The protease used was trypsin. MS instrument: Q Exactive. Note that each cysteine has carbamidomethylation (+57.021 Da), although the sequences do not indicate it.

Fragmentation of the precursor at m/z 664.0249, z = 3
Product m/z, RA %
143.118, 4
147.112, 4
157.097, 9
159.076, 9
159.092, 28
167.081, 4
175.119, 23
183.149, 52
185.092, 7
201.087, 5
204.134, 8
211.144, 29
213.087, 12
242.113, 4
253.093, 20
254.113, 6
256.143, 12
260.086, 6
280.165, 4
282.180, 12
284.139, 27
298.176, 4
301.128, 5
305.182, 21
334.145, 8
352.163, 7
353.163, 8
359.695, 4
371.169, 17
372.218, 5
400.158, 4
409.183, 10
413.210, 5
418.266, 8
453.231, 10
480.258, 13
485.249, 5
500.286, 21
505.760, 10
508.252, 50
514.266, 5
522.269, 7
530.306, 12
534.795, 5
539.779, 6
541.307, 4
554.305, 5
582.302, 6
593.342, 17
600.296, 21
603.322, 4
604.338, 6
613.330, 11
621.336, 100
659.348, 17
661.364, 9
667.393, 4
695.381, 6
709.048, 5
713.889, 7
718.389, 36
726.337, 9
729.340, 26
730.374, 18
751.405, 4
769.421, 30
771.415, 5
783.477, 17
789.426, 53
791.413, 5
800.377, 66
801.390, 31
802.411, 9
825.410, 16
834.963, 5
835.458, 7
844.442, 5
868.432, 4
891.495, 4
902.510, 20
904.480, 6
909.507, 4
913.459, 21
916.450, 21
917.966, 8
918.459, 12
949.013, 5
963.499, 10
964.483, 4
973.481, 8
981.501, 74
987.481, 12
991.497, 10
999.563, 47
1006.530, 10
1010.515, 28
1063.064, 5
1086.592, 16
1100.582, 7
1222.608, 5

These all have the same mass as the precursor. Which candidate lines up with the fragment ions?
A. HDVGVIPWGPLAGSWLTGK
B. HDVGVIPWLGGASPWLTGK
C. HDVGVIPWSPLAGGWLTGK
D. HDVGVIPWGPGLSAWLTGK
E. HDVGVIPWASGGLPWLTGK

Answer: C (HDVGVIPWSPLAGGWLTGK).

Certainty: high
Identified fragments: [(147.112, "y1+"), (159.092, "imm. W"), (204.134, "y2+"), (253.093, "b2+"), (280.165, "SPL-H2O internal"), (282.180, "PLA internal"), (298.176, "SPL internal"), (301.128, "GGW internal"), (305.182, "y3+"), (352.163, "b3+"), (353.163, "PWS-H2O internal"), (359.695, "b7++"), (371.169, "PWS internal"), (409.183, "b4+"), (418.266, "y4+"), (480.258, "a5+"), (500.286, "y10++"), (508.252, "b5+"), (534.795, "y11-H2O++"), (582.302, "PLAGGW internal"), (593.342, "a6+"), (603.322, "b6-H2O+"), (621.336, "b6+"), (661.364, "y6+"), (718.389, "b7+"), (771.415, "y8-H2O+"), (789.426, "y8+"), (902.510, "y9+"), (963.499, "a9+"), (973.481, "b9-H2O+"), (991.497, "b9+"), (999.563, "y10+"), (1086.592, "y11+")]
Probably co-isolated: GVVERIDPDPLAEFFMR [z=3] - b2+ 157.097, y1+ 175.119, y3+ 453.231, b5+ 541.307, y4+ 600.296, y5+ 729.340, b7+ 769.421, y6+ 800.377, y7+ 913.459, b9+ 981.501, y8+ 1010.515